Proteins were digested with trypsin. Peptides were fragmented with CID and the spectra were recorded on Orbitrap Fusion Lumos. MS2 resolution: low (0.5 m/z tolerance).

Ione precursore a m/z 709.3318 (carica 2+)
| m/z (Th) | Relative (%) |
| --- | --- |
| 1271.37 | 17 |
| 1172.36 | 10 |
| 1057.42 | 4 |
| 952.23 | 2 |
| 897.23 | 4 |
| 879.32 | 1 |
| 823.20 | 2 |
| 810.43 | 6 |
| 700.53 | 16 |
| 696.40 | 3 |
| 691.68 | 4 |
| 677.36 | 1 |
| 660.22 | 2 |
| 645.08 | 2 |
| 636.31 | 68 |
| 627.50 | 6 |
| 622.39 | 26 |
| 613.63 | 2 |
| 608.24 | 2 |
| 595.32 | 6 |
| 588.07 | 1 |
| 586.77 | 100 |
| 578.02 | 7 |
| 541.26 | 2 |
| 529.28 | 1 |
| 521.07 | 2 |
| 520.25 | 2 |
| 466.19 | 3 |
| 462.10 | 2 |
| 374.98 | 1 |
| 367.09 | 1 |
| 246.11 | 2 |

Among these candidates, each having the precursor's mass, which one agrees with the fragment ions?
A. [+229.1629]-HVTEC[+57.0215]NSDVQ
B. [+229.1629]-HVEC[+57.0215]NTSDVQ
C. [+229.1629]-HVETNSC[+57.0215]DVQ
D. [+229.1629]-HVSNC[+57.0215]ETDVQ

The peptide is [+229.1629]-HVETNSC[+57.0215]DVQ (C). Matching the b and y ions to the spectrum gives 11 for A, 12 for B, 17 for C and 11 for D.

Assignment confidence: 0.99
Peak labels: y2 (246.11) | b1 (367.09) | b2 (466.19) | y4 (521.07) | b8++ (586.77) | b3 (595.32) | b9++ (636.31) | b4 (696.40) | precursor-H2O++ (700.53) | b5 (810.43) | y7 (823.20) | b6-H2O (879.32) | b6 (897.23) | b7 (1057.42) | b8 (1172.36) | b9 (1271.37)